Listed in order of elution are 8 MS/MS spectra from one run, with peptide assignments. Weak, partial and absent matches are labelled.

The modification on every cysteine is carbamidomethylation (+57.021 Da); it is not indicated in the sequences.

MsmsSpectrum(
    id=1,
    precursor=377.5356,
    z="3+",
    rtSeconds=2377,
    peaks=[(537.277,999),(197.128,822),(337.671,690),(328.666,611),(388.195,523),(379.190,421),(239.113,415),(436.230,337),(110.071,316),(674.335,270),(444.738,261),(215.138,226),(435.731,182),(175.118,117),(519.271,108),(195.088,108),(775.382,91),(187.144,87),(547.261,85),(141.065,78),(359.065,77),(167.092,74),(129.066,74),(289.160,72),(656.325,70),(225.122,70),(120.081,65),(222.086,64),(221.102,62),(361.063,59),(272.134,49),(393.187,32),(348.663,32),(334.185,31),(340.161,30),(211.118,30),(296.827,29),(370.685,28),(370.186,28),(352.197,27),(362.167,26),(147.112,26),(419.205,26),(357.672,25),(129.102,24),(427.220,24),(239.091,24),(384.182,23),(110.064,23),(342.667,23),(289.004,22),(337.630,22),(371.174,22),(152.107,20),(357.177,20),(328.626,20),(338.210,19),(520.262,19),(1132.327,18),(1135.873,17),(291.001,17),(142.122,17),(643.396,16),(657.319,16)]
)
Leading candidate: Q(deam)LLTHTFNR
How sure: almost certain
Theoretical neutral mass: 1129.5880 Da; Backbone bonds with an ion: 7 of 8
Interpreted peaks: 110.07 is immonium H | 120.08 is immonium F | 175.12 is y1 | 211.12 is internal TH-CO | 215.14 is a2 | 221.10 is internal TH-H2O | 225.12 is b2-H2O | 239.11 is internal TH | 272.13 is y2-NH3 | 289.16 is y2 | 296.83 is y7^3+ | 328.67 is y5-H2O^2+ | 334.19 is internal LTH-H2O | 337.67 is y5^2+ | 338.21 is b3-H2O | 340.16 is internal THT | 352.20 is internal LTH | 379.19 is y6-H2O^2+ | 388.20 is y6^2+ | 419.21 is y3-NH3 | 435.73 is y7-H2O^2+ | 436.23 is y3 | 444.74 is y7^2+ | 519.27 is y4-H2O | 537.28 is y4 | 656.33 is y5-H2O | 674.34 is y5 | 775.38 is y6

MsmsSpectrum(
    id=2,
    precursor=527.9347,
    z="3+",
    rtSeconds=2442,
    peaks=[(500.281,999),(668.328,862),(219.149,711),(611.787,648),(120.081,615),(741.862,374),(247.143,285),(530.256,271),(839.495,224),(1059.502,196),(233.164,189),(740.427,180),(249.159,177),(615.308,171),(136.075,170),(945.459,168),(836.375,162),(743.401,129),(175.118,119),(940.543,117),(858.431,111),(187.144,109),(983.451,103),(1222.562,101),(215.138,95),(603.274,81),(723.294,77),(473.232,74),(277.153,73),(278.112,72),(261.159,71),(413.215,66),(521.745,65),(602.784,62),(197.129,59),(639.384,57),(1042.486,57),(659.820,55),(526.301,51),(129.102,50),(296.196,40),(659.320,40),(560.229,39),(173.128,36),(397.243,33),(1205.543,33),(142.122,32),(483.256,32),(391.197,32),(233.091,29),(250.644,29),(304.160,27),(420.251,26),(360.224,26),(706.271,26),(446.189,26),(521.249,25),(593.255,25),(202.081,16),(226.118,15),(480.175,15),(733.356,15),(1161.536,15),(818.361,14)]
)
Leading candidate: VFIYNSDKDPVER
How sure: almost certain
Theoretical neutral mass: 1580.7835 Da; Backbone bonds with an ion: 11 of 12
Interpreted peaks: 120.08 is immonium F | 136.08 is immonium Y | 175.12 is y1 | 197.13 is internal PV | 202.08 is internal NS | 219.15 is a2 | 233.16 is internal FI-CO | 247.14 is b2 | 249.16 is internal IY-CO | 250.64 is y4^2+ | 261.16 is internal FI | 277.15 is internal IY | 278.11 is internal YN | 304.16 is y2 | 360.22 is b3 | 391.20 is internal IYN | 446.19 is internal SDKD | 473.23 is y8^2+ | 483.26 is y4-NH3 | 500.28 is y4 | 521.25 is y9-H2O^2+ | 521.75 is y9-NH3^2+ | 530.26 is y9^2+ | 602.78 is y10-H2O^2+ | 603.27 is y10-NH3^2+ | 611.79 is y10^2+ | 615.31 is y5 | 659.32 is y11-H2O^2+ | 659.82 is y11-NH3^2+ | 668.33 is y11^2+ | 733.36 is y12-NH3^2+ | 741.86 is y12^2+ | 743.40 is y6 | 858.43 is y7 | 945.46 is y8 | 1042.49 is y9-NH3 | 1059.50 is y9 | 1205.54 is y10-NH3 | 1222.56 is y10
Another precursor seems to contribute: ITVTIIHEK, 2+, precursor 527.32. Ions: 215.14 is b2 | 413.22 is y3 | 526.30 is y4 | 639.38 is y5 | 740.43 is y6 | 839.50 is y7 | 940.54 is y8

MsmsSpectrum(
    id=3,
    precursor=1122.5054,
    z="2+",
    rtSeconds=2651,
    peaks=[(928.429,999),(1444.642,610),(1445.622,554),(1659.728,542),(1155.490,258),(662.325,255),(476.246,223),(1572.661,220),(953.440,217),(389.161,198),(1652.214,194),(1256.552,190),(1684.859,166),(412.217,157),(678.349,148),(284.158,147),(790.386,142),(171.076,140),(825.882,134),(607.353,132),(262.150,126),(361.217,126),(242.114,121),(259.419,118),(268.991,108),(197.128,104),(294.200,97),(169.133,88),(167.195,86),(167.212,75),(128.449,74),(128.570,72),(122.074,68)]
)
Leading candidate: STAEPVSQSTTSDYQWDVSR
How sure: almost certain
Theoretical neutral mass: 2242.9978 Da; Backbone bonds with an ion: 11 of 19
Interpreted peaks: 169.13 is internal PV-CO | 171.08 is b2-H2O | 197.13 is internal PV | 242.11 is b3-H2O | 262.15 is y2 | 284.16 is internal PVS | 361.22 is y3 | 389.16 is b4 | 412.22 is internal PVSQ | 476.25 is y4 | 662.33 is y5 | 790.39 is y6 | 928.43 is y16^2+ | 953.44 is y7 | 1155.49 is y9 | 1256.55 is y10 | 1444.64 is y12 | 1659.73 is y14

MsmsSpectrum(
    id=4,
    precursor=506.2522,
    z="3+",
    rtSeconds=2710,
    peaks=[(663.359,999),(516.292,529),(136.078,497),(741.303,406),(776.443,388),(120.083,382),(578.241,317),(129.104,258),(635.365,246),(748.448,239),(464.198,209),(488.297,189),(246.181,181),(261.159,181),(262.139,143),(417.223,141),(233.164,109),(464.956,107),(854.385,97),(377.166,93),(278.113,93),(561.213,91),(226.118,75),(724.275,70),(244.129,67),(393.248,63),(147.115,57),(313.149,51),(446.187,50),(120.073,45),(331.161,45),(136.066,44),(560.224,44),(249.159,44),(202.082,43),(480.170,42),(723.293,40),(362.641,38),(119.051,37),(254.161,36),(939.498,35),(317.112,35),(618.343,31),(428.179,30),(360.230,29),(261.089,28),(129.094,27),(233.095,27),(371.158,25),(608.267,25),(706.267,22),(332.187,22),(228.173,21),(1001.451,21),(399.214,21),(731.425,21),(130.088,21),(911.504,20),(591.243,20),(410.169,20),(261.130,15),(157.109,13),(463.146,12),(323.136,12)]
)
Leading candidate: RPYVFIYNSDKD
How sure: almost certain
Theoretical neutral mass: 1515.7358 Da; Backbone bonds with an ion: 9 of 11
Interpreted peaks: 120.08 is immonium F | 136.08 is immonium Y | 202.08 is internal NS | 233.16 is internal FI-CO | 244.13 is y2-H2O | 254.16 is b2 | 261.16 is internal FI | 262.14 is y2 | 278.11 is internal YN | 313.15 is internal SDK-H2O | 331.16 is internal SDK | 332.19 is b5^2+ | 360.23 is internal VFI | 362.64 is y6-NH3^2+ | 371.16 is y6^2+ | 377.17 is y3 | 399.21 is b3-H2O | 417.22 is b3 | 446.19 is y4-H2O | 464.20 is y4 | 480.17 is internal YNSD | 488.30 is a4 | 516.29 is b4 | 560.22 is y5-H2O | 561.21 is y5-NH3 | 578.24 is y5 | 635.37 is a5 | 663.36 is b5 | 723.29 is y6-H2O | 724.28 is y6-NH3 | 741.30 is y6 | 748.45 is a6 | 776.44 is b6 | 854.39 is y7 | 939.50 is b7 | 1001.45 is y8

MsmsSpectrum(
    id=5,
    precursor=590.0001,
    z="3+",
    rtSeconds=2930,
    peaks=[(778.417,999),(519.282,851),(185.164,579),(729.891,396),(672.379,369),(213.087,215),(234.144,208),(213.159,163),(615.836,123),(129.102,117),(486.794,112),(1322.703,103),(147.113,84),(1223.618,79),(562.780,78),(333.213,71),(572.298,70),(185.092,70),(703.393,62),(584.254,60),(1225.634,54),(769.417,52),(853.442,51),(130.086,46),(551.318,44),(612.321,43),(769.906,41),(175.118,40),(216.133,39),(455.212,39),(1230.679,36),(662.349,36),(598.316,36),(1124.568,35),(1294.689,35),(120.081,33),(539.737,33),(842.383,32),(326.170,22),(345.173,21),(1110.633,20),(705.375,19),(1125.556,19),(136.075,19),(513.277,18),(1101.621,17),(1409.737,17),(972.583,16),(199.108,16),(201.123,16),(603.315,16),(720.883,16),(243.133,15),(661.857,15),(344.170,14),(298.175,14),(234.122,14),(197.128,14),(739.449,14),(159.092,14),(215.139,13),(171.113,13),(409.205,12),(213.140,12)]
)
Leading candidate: LVPDIEEIRPSSVVSK
How sure: almost certain
Theoretical neutral mass: 1766.9778 Da; Backbone bonds with an ion: 10 of 15
Interpreted peaks: 129.10 is y1-H2O | 130.09 is y1-NH3 | 147.11 is y1 | 185.09 is internal PS | 185.16 is a2 | 197.13 is internal VP | 213.09 is internal PD | 213.16 is b2 | 215.14 is internal IE-CO | 216.13 is y2-H2O | 234.14 is y2 | 243.13 is internal IE | 326.17 is internal PDI | 333.21 is y3 | 455.21 is internal PDIE | 486.79 is y9^2+ | 519.28 is y14^3+ | 551.32 is y10^2+ | 584.25 is internal PDIEE | 615.84 is y11^2+ | 672.38 is y12^2+ | 703.39 is y7 | 720.88 is y13-H2O^2+ | 729.89 is y13^2+ | 769.42 is y14-H2O^2+ | 769.91 is y14-NH3^2+ | 778.42 is y14^2+ | 972.58 is y9 | 1101.62 is y10

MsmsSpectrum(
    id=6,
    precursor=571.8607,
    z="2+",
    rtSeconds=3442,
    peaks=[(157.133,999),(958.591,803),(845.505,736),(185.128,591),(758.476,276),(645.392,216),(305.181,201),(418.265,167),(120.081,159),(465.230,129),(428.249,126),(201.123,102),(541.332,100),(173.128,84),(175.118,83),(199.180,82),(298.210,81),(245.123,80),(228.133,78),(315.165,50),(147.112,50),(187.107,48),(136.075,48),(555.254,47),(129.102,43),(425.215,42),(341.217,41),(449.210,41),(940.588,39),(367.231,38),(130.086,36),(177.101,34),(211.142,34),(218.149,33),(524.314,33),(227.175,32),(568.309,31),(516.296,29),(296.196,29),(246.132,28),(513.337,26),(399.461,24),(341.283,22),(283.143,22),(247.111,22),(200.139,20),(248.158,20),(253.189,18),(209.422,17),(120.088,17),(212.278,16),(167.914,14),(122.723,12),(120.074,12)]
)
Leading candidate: AILSLNIISAK
How sure: almost certain
Theoretical neutral mass: 1141.7071 Da; Backbone bonds with an ion: 8 of 10
Interpreted peaks: 129.10 is y1-H2O | 130.09 is y1-NH3 | 147.11 is y1 | 157.13 is a2 | 185.13 is b2 | 199.18 is internal IL-CO | 200.14 is y2-H2O | 201.12 is y2-NH3 | 218.15 is y2 | 227.18 is internal IL | 228.13 is internal LN | 298.21 is b3 | 305.18 is y3 | 315.17 is internal SLN | 341.22 is internal LNI | 367.23 is b4-H2O | 418.27 is y4 | 428.25 is internal LSLN | 513.34 is y5-H2O | 645.39 is y6 | 758.48 is y7 | 845.51 is y8 | 940.59 is y9-H2O | 958.59 is y9

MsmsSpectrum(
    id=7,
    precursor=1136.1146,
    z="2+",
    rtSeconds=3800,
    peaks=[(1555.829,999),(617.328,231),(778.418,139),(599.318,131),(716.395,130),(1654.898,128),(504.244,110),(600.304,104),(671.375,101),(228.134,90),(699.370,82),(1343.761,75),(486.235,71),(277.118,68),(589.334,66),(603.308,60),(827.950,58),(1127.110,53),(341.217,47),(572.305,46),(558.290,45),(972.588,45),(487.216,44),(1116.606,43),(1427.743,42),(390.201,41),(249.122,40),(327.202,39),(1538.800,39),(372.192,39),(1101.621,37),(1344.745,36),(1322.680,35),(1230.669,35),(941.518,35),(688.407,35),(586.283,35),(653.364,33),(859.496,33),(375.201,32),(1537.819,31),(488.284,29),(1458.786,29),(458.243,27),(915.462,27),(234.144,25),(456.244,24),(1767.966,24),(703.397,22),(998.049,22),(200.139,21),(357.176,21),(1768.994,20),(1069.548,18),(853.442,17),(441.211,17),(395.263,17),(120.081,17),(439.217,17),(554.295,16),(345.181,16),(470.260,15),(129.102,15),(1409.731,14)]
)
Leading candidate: EFLNLVPDIEEIRPSSVVSK
How sure: almost certain
Theoretical neutral mass: 2270.2158 Da; Backbone bonds with an ion: 13 of 19
Interpreted peaks: 120.08 is immonium F | 129.10 is y1-H2O | 200.14 is internal LN-CO | 228.13 is internal LN | 234.14 is y2 | 249.12 is a2 | 277.12 is b2 | 327.20 is internal NLV | 341.22 is internal LNL | 372.19 is b3-H2O | 375.20 is internal FLN | 390.20 is b3 | 470.26 is internal PSSVV | 486.24 is b4-H2O | 487.22 is b4-NH3 | 488.28 is internal FLNL | 504.24 is b4 | 589.33 is a5 | 599.32 is b5-H2O | 600.30 is b5-NH3 | 617.33 is b5 | 699.37 is b6-NH3 | 703.40 is y7 | 716.40 is b6 | 778.42 is y14^2+ | 827.95 is y15^2+ | 859.50 is y8 | 941.52 is y17^2+ | 972.59 is y9 | 998.05 is y18^2+ | 1101.62 is y10 | 1127.11 is parent-H2O^2+ | 1230.67 is y11 | 1343.76 is y12 | 1458.79 is y13 | 1537.82 is y14-H2O | 1538.80 is y14-NH3 | 1555.83 is y14 | 1654.90 is y15 | 1767.97 is y16

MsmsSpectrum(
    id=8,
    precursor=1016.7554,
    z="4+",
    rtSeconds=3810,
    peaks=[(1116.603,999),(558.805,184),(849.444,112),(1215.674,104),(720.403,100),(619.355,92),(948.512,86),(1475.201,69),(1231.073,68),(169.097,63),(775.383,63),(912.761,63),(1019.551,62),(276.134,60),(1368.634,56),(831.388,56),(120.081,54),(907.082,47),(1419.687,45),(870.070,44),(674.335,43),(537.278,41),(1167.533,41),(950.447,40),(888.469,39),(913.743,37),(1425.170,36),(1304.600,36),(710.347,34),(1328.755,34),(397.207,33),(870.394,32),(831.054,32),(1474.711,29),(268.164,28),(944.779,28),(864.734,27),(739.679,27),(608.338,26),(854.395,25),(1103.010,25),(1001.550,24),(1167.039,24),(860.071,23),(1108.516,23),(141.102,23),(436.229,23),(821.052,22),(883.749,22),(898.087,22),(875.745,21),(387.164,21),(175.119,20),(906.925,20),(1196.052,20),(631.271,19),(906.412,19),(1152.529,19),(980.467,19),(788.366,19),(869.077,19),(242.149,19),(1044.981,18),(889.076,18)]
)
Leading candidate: SLDQ(deam)KTPEANSRASSPCPEFEQFQIVPAVETPYLAR
How sure: about even
Other possibilities: SLDQKTPEANSRASSPCPEFEQFQIVPAVETPYLAR picked at isotope +1 (less likely)
Interpreted peaks under the best match: 120.08 is immonium F | 141.10 is internal PA-CO | 169.10 is internal PA | 175.12 is y1 | 242.15 is internal QI | 268.16 is internal VPA | 276.13 is internal QF | 397.21 is internal PAVE | 558.81 is y10^2+ | 608.34 is y11^2+ | 619.36 is y5 | 631.27 is internal PEFEQ | 674.34 is b6 | 720.40 is y6 | 821.05 is b22^3+ | 849.44 is y7 | 870.07 is b23^3+ | 906.93 is b17-H2O^2+ | 912.76 is b24^3+ | 948.51 is y8 | 950.45 is b25^3+ | 1001.55 is y9-H2O | 1019.55 is y9 | 1116.60 is y10 | 1167.04 is b21^2+ | 1167.53 is b21^2+ isotope | 1215.67 is y11 | 1231.07 is b22^2+ | 1304.60 is b23^2+ | 1328.76 is y12 | 1368.63 is b24^2+ | 1425.17 is b25^2+ | 1474.71 is b26^2+ | 1475.20 is b26^2+ isotope

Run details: Sample organism: Homo sapiens. Note that fragmentation was by HCD.